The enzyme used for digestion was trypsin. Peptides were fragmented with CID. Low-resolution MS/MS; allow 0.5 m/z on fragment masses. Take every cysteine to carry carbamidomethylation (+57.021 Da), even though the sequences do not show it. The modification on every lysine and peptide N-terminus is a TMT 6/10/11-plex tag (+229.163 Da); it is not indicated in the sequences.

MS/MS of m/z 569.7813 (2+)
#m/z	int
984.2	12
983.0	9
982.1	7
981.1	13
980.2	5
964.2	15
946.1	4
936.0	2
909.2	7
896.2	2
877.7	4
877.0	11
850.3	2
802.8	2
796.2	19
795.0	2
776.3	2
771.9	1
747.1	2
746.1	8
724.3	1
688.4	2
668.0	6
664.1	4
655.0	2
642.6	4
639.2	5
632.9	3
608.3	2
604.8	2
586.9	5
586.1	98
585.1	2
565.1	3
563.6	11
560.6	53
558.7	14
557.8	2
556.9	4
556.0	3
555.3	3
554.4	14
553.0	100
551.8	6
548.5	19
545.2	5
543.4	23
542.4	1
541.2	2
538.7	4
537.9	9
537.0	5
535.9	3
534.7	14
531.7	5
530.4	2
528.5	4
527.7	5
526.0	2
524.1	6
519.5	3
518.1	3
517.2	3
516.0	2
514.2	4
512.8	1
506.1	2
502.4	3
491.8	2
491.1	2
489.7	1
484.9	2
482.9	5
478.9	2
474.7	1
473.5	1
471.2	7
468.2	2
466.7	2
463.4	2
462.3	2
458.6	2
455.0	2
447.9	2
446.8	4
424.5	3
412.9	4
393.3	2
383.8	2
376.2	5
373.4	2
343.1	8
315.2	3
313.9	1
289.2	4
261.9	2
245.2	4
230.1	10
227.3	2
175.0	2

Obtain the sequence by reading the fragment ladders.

The neutral mass is 1137.548 Da for the 2+ precursor at m/z 569.7813.

y ladder, read from the C-terminal end, beginning with water plus a proton (19.018):
y 553.0: +534.0 = an unassigned stretch
y 668.0: +115.0 = D
y 796.2: +128.2 = Q
MH+ minus the last y ion: 342.4 = L/I with the terminal +229.16

b ladder, read from the N-terminal end, beginning with a proton (1.007):
b1 343.1: +342.1 = L/I with the terminal +229.16
b2 471.2: +128.1 = Q
b3 586.1: +114.9 = D
b4 746.1: +160.0 = C(+57.02)
b5 877.0: +130.9 = M
b6 964.2: +87.2 = S
From the final b ion to the full peptide (MH+, water subtracted): 156.3 = R

matched_peptide = LQDCMSR; calculated_mass = 1137.547 Da. Telling L from I takes more than these masses.

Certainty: 99%
Annotated peaks: y4 553.0 | y5 668.0 | y6 796.2 | b1 343.1 | b2 471.2 | b3 586.1 | b4 746.1 | b5 877.0 | b6 964.2 | a1 315.2 | precursor-H2O^2 560.6 | b4+i 747.1